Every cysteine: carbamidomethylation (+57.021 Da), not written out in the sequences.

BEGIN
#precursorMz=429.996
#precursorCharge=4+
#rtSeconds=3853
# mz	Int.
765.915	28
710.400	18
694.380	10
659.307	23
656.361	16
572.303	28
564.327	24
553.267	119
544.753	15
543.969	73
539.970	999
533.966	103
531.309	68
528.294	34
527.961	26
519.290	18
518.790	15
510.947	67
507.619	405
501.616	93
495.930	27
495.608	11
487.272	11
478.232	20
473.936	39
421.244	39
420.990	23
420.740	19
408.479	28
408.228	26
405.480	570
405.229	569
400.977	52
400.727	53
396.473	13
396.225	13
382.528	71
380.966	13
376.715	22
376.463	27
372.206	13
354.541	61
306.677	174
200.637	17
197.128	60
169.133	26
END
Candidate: VPTTEKPTVTVNFRK (90%)
Modifications: none; Molecular formula: C77H129N21O23; Calculated mass: 1715.9570 Da; Explained intensity: 69%; Bonds covered: 5 of 14; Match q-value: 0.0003; Source protein: Eukaryotic translation initiation factor 4 gamma 1 (Eif4g1, Q6NZJ6); Observed mass: 1715.955 Da; Order not fixed by the main ion series: T4-K6, P7-V11, N12-K15
Labelled peaks:
| m/z | ion |
|---|---|
| 169.133 | a2 |
| 197.128 | b2 |
| 354.541 | y9+++ |
| 380.966 | y13++++ |
| 405.229 | y14++++ |
| 405.480 | y14++++ isotope |
| 473.936 | y12+++ |
| 507.619 | y13+++ |
| 518.790 | b10-H2O++ |
| 519.290 | b10-H2O++ isotope |
| 531.309 | y9++ |
| 539.970 | y14+++ |
| 564.327 | y4 |
| 656.361 | b6 |
| 710.400 | y12++ |

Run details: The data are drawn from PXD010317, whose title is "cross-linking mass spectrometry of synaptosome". The sample derives from Mus musculus. Sample details: run type: fraction series; strain: C57BL/6; material: hippocampus; extract: synaptosome fraction; treatment: DSSO cross-linking; fraction: SCX fraction 18. The peptides come from proteins digested with trypsin. Note that the data were acquired on LTQ Orbitrap Elite with CID fragmentation.